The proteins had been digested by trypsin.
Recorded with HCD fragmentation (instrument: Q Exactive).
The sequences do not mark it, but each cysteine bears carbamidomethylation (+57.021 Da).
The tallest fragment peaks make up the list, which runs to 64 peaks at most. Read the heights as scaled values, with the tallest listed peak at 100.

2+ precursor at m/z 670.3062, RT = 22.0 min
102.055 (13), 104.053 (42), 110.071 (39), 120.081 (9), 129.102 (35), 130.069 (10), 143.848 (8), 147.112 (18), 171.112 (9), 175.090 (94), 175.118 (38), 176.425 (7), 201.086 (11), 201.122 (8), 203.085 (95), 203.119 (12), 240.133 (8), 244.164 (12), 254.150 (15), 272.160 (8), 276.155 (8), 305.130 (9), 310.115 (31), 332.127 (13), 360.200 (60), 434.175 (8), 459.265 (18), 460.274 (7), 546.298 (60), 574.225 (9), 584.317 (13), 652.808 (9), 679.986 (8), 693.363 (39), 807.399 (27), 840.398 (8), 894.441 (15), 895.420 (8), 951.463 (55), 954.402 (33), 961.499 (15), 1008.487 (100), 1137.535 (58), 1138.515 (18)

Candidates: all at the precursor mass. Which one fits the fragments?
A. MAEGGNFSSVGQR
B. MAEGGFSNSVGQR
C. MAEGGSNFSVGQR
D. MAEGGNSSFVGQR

(C)

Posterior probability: 99%
Marked peaks: 175.118 [y1], 360.200 [y3], 459.265 [y4], 546.298 [y5], 693.363 [y6], 807.399 [y7], 894.441 [y8], 951.463 [y9], 1008.487 [y10], 1137.535 [y11], 203.085 [b2], 332.127 [b3], 175.090 [a2], 201.086 [internal AE], 102.055 [immonium E], 104.053 [immonium M], 120.081 [immonium F]